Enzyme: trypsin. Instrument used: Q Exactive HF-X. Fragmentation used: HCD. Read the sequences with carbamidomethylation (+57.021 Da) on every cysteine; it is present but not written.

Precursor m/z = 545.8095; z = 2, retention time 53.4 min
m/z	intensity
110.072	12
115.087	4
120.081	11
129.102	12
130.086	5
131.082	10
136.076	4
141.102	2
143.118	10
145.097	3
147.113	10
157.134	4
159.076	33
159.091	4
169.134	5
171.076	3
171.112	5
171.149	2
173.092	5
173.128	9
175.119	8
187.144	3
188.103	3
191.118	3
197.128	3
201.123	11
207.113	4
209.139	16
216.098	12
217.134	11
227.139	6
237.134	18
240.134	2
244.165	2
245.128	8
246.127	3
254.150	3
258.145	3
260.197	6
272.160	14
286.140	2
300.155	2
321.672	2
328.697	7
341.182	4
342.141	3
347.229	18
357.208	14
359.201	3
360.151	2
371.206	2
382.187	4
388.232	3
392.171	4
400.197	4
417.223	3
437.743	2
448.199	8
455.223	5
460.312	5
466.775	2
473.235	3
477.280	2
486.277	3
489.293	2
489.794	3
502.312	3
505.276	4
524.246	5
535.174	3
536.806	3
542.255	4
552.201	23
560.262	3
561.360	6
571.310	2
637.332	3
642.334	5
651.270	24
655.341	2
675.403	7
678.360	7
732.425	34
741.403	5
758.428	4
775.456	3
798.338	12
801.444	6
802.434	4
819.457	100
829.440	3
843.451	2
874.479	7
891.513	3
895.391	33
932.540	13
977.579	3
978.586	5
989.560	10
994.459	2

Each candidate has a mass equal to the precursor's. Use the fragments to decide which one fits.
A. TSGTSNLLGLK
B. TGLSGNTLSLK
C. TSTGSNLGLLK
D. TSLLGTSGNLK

The answer is B.

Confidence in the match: 0.99
Fragment ions: y8 = 819.457 | y7 = 732.425 | b2 = 159.076 | y3 = 347.229 | b3 = 272.160 | y9 = 932.540 | y1-18 = 129.102 | y10 = 989.560 | a2 = 131.082 | y1 = 147.113 | y6 = 675.403 | y8-18 = 801.444 | y2 = 260.197 | y5 = 561.360 | y4 = 460.312 | y1-17 = 130.086 | y8-17 = 802.434 | b4-18 = 341.182 | internal-GLS = 258.145 | b3-18 = 254.150 | y10-18^2+ = 486.277 | parent-18^2+ = 536.806 | y9^2+ = 466.775 | internal-GLS-18 = 240.134 | a3 = 244.165 | internal-SGNT = 360.151